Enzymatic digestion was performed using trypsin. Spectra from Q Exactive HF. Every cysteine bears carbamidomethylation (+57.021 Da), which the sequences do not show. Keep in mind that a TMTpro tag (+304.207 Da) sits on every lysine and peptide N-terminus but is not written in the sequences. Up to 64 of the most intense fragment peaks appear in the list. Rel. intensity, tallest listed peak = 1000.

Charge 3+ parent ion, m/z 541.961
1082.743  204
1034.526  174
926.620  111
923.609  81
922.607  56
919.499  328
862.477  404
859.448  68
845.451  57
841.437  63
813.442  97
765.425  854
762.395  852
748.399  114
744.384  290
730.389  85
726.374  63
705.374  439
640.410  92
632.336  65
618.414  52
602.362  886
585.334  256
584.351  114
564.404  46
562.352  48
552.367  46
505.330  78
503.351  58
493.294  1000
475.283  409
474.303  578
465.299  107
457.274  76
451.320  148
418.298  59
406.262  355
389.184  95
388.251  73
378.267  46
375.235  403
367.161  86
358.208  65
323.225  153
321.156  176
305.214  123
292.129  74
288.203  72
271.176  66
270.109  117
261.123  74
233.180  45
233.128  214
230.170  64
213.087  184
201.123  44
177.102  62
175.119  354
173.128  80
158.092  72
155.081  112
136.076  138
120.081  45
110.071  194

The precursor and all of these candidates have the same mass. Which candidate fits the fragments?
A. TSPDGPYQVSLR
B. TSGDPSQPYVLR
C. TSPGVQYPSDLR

Answer A: TSPDGPYQVSLR.

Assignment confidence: very strong
Marked peaks: 136.076 (immonium Y), 155.081 (int GP), 158.092 (y1-NH3), 173.128 (int SL-CO), 175.119 (y1), 201.123 (int SL), 213.087 (int PD), 233.128 (int PY-CO), 261.123 (int PY), 270.109 (int PDG), 271.176 (y2-NH3), 288.203 (y2), 292.129 (int YQ), 305.214 (intact tag), 358.208 (y3-NH3), 367.161 (int PDGP), 375.235 (y3), 378.267 (a1), 389.184 (int PYQ), 406.262 (b1), 457.274 (y4-NH3), 465.299 (a2), 474.303 (y4), 475.283 (b2-H2O), 493.294 (b2), 562.352 (a3), 584.351 (y5-H2O), 585.334 (y5-NH3), 602.362 (y5), 705.374 (b4), 744.384 (b5-H2O), 748.399 (y6-NH3), 762.395 (b5), 765.425 (y6), 841.437 (b6-H2O), 845.451 (y7-NH3), 859.448 (b6), 862.477 (y7), 919.499 (y8), 1034.526 (y9)